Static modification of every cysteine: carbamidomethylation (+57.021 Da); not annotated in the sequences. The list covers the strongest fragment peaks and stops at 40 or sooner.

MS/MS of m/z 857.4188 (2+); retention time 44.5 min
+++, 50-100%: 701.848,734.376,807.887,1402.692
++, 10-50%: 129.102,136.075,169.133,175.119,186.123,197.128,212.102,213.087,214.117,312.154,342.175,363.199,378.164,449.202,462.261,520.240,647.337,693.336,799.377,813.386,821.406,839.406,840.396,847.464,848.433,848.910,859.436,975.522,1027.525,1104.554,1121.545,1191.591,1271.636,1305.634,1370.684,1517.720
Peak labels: 175.119 is y1 +R, 363.199 is y3 +TS, 462.261 is y4 +V, 647.337 is y6 +NA, 734.376 is y7 +S, 847.464 is y8 +I, 975.522 is y9 +Q, 1104.554 is y10 +E, 1191.591 is y11 +S, 1305.634 is y12 +N, 1402.692 is y13 +P, 701.848 is y13 2+, 1517.720 is y14 +D, 807.887 is y15 2+ +P, 197.128 is b2 +VP, 312.154 is b3 +D, 693.336 is y13-NH3 2+, 799.377 is y15-NH3 2+, 169.133 is a2, 848.910 is prec-NH3 2+, 212.102 is PN internal, 213.087 is PD internal
Leading candidate: VPDPNSEQISNAVTSR - 90%
Chemical formula: C70H116N22O28; Error: -5.8 ppm; Intensity explained: 65%; Bond coverage: 13 of 15; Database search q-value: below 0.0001; Protein match: MYND-type domain-containing protein (100122719, A0A7M7G8F1); Protein positions: 389-404; Neutral mass: 1712.823 Da

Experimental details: This one is from Nasonia vitripennis. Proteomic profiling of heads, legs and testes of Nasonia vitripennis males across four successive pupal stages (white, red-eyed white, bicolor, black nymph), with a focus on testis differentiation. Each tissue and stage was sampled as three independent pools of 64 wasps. The proteins were cleaved with trypsin. Instrument used: Q Exactive HF.